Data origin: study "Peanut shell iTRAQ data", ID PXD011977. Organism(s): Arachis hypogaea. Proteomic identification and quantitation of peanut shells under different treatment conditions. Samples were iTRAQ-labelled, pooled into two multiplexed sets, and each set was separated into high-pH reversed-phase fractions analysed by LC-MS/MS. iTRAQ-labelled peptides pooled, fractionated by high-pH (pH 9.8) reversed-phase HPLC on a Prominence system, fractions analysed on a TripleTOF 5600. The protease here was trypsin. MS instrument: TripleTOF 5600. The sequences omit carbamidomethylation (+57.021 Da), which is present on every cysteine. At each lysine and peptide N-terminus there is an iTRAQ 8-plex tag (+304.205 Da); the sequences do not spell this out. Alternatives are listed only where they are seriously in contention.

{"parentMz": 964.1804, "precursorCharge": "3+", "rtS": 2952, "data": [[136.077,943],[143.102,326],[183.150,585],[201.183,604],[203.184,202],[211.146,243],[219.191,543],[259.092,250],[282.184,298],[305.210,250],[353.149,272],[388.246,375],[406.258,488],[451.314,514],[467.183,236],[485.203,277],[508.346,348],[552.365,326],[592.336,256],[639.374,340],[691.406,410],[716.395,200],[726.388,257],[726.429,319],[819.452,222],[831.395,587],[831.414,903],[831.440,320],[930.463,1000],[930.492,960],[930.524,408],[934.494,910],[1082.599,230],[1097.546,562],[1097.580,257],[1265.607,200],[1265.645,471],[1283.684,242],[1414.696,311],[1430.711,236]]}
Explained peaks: y1 +K at 451.314; y2 +G at 508.346; y3 +M at 639.374; y7 at 1082.599; b1 +T at 406.258; b3 +YF at 716.395; b4 +D at 831.414; b5 +V at 930.492; b10 at 1414.696; internal PIA at 282.184; internal PDGTN at 485.203; Imm-Y at 136.077
Possible sequences:
1. TYFDVPDGTNPIALDLQSMGK: very likely, 90%
Modified residues: only the fixed ones; Formula: C115[13C]14H204N30[15N]2O40S; Monoisotopic mass: 2889.5044 Da; Error: +5.2 ppm; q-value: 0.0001; Measured neutral mass: 2889.519 Da; Stretches of unproven order: Y2-F3, P6-N10, P11-L14, D15-S18